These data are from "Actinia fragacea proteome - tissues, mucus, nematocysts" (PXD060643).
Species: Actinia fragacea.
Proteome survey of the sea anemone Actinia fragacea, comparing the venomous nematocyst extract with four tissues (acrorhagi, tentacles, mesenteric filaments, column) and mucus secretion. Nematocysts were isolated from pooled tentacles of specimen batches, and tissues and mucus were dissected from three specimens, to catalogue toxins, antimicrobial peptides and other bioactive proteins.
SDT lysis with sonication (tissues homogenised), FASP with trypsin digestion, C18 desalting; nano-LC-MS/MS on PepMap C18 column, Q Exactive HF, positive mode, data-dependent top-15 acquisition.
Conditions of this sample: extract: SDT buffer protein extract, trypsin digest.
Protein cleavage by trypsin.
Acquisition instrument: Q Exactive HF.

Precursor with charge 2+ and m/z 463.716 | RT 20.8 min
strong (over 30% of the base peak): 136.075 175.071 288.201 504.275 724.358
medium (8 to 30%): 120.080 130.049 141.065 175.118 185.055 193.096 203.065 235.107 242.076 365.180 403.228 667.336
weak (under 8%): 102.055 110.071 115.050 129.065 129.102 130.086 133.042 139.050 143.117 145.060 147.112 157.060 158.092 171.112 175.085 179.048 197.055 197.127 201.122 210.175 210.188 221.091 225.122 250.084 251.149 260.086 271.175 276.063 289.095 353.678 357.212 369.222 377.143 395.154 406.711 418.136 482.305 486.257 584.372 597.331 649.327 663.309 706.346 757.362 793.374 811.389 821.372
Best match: DSGYTDIR - 99%
PTMs: none
Chemical formula: C38H59N11O16
Bond coverage: 7 of 7
Protein: Aspartate aminotransferase (LOC116291719, A0A6P8HQA5)
Order not fixed by the main ion series: none
Annotated peaks:
136.075 imm. Y
145.060 int SG
158.092 y1-NH3
175.071 a2
175.118 y1
185.055 b2-H2O
193.096 int GY-CO
203.065 b2
221.091 int GY
242.076 b3-H2O
260.086 b3
271.175 y2-NH3
288.201 y2
353.678 y6-H2O²⁺
403.228 y3
504.275 y4
649.327 y5-H2O
667.336 y5
706.346 y6-H2O
724.358 y6
793.374 y7-H2O
811.389 y7